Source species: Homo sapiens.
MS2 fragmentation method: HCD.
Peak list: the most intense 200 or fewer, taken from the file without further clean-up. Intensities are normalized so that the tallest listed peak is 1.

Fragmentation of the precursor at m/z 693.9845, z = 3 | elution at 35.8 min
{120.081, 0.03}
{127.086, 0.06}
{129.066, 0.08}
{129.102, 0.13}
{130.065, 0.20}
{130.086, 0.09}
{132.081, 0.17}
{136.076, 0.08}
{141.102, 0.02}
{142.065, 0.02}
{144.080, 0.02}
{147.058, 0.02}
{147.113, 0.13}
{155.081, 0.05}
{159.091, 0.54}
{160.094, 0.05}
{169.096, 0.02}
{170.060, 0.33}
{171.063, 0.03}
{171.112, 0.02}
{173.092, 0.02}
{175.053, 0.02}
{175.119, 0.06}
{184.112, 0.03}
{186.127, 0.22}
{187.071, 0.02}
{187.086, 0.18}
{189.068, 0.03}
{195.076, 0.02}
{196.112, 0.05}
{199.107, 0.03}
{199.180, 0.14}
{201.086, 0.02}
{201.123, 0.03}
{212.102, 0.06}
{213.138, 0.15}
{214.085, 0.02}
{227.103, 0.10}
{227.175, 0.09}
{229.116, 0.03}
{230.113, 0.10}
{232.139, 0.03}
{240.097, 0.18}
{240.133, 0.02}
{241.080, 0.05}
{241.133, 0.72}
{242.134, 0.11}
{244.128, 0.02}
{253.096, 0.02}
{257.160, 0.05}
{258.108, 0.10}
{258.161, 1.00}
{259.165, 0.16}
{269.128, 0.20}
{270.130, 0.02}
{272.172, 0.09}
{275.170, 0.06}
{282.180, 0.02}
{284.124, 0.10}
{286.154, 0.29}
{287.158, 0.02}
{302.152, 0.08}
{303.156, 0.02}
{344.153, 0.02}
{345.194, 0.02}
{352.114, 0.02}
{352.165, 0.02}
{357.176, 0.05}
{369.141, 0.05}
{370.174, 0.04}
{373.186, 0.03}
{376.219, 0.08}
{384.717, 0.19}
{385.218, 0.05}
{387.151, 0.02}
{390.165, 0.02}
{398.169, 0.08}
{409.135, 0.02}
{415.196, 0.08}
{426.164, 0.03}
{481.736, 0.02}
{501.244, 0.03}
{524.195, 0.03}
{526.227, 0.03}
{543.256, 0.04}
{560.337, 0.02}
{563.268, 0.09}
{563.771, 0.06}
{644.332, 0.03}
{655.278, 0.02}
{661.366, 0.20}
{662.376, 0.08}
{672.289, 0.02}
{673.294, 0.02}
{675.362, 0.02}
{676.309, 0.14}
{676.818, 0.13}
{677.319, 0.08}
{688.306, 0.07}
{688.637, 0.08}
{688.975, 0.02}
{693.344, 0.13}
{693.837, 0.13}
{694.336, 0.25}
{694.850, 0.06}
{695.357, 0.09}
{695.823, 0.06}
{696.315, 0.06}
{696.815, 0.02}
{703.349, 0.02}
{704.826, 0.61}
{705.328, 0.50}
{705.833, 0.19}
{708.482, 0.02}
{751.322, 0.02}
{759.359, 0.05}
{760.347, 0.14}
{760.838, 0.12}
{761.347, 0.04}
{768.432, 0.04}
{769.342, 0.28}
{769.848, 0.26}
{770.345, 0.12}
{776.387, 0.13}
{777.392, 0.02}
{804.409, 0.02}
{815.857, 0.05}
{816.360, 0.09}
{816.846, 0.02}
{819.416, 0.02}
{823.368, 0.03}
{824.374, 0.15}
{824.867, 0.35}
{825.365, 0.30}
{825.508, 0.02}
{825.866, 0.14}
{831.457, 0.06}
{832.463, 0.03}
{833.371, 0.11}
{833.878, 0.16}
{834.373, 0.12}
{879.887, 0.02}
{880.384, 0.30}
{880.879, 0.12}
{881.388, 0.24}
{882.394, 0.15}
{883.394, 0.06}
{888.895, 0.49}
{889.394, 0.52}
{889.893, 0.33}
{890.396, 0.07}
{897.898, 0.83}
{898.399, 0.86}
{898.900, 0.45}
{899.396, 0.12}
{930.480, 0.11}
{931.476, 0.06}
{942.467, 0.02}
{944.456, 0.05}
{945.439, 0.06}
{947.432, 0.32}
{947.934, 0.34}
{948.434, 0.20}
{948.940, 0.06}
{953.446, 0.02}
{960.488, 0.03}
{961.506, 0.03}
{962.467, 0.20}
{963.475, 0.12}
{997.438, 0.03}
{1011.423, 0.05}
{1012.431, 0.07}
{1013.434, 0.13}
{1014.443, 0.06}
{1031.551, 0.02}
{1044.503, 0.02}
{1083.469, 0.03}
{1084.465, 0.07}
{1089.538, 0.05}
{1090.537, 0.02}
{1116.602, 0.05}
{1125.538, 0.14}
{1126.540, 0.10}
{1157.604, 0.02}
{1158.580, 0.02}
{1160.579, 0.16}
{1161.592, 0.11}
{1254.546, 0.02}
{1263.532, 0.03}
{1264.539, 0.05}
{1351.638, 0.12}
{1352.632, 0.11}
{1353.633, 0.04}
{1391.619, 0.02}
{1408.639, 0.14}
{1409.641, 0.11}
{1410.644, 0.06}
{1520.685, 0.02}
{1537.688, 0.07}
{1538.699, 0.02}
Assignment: WVEQEGPEYWDRETQK
Certainty: 99%
Other possibilities: n/a
Mods: none; Chemical formula: C93H130N24O31; Calculated mass: 2078.9334 Da; Mass error: -0.8 ppm; Matched intensity: 66%; Cleavages seen: 13 of 15; Source protein: HLA class I histocompatibility antigen, C alpha chain (HLA-C, P10321); Protein positions: 75-90; Order not shown by the fragments: P7-E8, R12-E13
Fragment annotation:
| m/z | ion |
|---|---|
| 127.086 | internal-GP-CO |
| 129.102 | y1-H2O |
| 130.086 | y1-NH3 |
| 136.076 | immonium Y |
| 147.113 | y1 |
| 155.081 | internal-GP |
| 159.091 | immonium W |
| 160.094 | immonium W iso1 |
| 187.071 | internal-EG |
| 199.107 | internal-PE-CO |
| 201.123 | internal-VE-CO |
| 212.102 | internal-TQ-H2O |
| 227.103 | internal-PE |
| 229.116 | internal-VE |
| 230.113 | internal-TQ |
| 240.097 | internal-EQ-H2O |
| 244.128 | y4-H2O++ |
| 257.160 | y2-H2O |
| 258.108 | internal-EQ |
| 258.161 | a2 |
| 259.165 | a2 iso1 |
| 275.170 | y2 |
| 284.124 | internal-EGP |
| 286.154 | b2 |
| 287.158 | b2 iso1 |
| 357.176 | internal-VEQ |
| 369.141 | internal-EQE-H2O |
| 376.219 | y3 |
| 387.151 | internal-EQE |
| 390.165 | internal-PEY |
| 415.196 | b3 |
| 481.736 | y7++ |
| 526.227 | b4-NH3 |
| 543.256 | b4 |
| 563.268 | y8++ |
| 563.771 | y8++ iso1 |
| 644.332 | y5-NH3 |
| 655.278 | b5-NH3 |
| 661.366 | y5 |
| 672.289 | b5 |
| 676.309 | y10++ |
| 688.306 | parent-NH3+++ |
| 688.637 | parent-NH3+++ iso1 |
| 688.975 | parent-NH3+++ iso2 |
| 695.823 | y11-H2O++ |
| 696.315 | y11-NH3++ |
| 696.815 | y11-NH3++ iso1 |
| 704.826 | y11++ |
| 705.328 | y11++ iso1 |
| 705.833 | y11++ iso2 |
| 759.359 | y6-NH3 |
| 760.347 | y12-H2O++ |
| 760.838 | y12-NH3++ |
| 761.347 | y12-NH3++ iso1 |
| 769.342 | y12++ |
| 769.848 | y12++ iso1 |
| 770.345 | y12++ iso2 |
| 776.387 | y6 |
| 777.392 | y6 iso1 |
| 824.374 | y13-H2O++ |
| 824.867 | y13-NH3++ |
| 825.365 | y13-NH3++ iso1 |
| 825.866 | y13-NH3++ iso2 |
| 833.371 | y13++ |
| 833.878 | y13++ iso1 |
| 834.373 | y13++ iso2 |
| 888.895 | y14-H2O++ |
| 889.394 | y14-H2O++ iso1 |
| 889.893 | y14-H2O++ iso2 |
| 890.396 | y14-H2O++ iso3 |
| 897.898 | y14++ |
| 898.399 | y14++ iso1 |
| 898.900 | y14++ iso2 |
| 899.396 | y14++ iso3 |
| 944.456 | y7-H2O |
| 945.439 | y7-NH3 |
| 947.432 | y15++ |
| 947.934 | y15++ iso1 |
| 948.434 | y15++ iso2 |
| 948.940 | y15++ iso3 |
| 962.467 | y7 |
| 963.475 | y7 iso1 |
| 1125.538 | y8 |
| 1126.540 | y8 iso1 |
| 1351.638 | y10 |
| 1352.632 | y10 iso1 |
| 1353.633 | y10 iso2 |
| 1391.619 | y11-NH3 |
| 1408.639 | y11 |
| 1409.641 | y11 iso1 |
| 1410.644 | y11 iso2 |
| 1537.688 | y12 |
| 1538.699 | y12 iso1 |